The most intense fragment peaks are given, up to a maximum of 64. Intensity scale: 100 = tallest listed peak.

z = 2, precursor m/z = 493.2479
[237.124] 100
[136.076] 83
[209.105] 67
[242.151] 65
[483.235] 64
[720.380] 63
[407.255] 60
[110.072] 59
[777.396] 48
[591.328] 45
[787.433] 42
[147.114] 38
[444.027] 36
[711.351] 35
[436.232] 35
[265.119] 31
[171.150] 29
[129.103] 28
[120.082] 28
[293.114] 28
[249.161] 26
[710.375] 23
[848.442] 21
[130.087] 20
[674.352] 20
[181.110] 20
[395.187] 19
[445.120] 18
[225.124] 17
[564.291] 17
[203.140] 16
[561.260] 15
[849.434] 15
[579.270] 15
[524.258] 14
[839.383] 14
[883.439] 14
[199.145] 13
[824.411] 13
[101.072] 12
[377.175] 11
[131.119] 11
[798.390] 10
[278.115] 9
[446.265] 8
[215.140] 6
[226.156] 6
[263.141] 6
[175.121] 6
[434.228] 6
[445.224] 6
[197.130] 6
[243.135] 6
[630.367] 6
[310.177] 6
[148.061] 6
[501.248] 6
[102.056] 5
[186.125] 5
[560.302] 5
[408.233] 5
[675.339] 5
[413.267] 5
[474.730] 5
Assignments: immonium Y = 136.076, b2 = 209.105, immonium H = 110.072, y6 = 777.396, y5 = 591.328, y1 = 147.114, y1-H2O = 129.103, y7 = 848.442, y1-NH3 = 130.087, a2 = 181.110, b3 = 395.187, b5-H2O = 561.260, b5 = 579.270, b7 = 839.383, b3-H2O = 377.175, y2 = 310.177
Proposed peptide: HAWPSPYK (firm, 99%)
PTMs: none
Molecular formula: C48H64N12O11
Precursor error: -0.5 ppm
Cleavages seen: 6 of 7
Source protein: Retinoic acid-induced protein 3 (GPRC5A, Q8NFJ5)
Protein's organism: Homo sapiens
Measured neutral mass: 984.481 Da

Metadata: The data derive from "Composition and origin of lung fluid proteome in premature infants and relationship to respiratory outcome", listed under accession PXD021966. Taxon: Homo sapiens. Conditions of this sample: material: tracheal aspirate; clinical group: intubated premature infant with lung injury. The digesting enzyme was trypsin. MS/MS on Q Exactive, fragmentation by HCD.